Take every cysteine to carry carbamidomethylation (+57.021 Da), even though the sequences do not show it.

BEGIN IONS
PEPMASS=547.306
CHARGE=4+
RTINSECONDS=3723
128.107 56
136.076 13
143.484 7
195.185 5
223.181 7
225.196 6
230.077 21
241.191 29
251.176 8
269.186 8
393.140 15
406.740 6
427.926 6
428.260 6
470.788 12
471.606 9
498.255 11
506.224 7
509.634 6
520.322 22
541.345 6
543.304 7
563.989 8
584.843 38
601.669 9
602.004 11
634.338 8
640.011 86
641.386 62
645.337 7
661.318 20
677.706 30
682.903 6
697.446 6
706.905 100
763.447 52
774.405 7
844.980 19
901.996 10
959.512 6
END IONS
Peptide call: [Acetyl]-ILDNYLMLEVKDRPVIGR (prob. 0.65)
Observed mass: 2185.195 Da
Ion assignments:
mz,ion
541.35,y5
697.45,y6
406.74,y7²⁺
470.79,y8²⁺
520.32,y9²⁺
584.84,y10²⁺
641.39,y11²⁺
427.93,y11³⁺
706.91,y12²⁺
471.61,y12³⁺
763.45,y13²⁺
844.98,y14²⁺
902.00,y15²⁺
601.67,y15³⁺
959.51,y16²⁺
640.01,y16³⁺
677.71,y17³⁺
269.19,b2
498.26,b4
661.32,b5
774.41,b6
251.18,b2-H2O
128.11,a1
241.19,a2
230.08,internal-DN
393.14,internal-DNY
506.22,internal-LDNY
136.08,Y immonium
428.26,y11³⁺ M+1
602.00,y15³⁺ M+1

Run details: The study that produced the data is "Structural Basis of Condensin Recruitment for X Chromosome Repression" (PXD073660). Species: Caenorhabditis elegans. Experimental condition: treatment: BS3 cross-linking; dose: 0.5 mM BS3; extract: in-gel trypsin digest of cross-linked bands. Protein cleavage by trypsin. What were the spectra measured on? Orbitrap Ascend.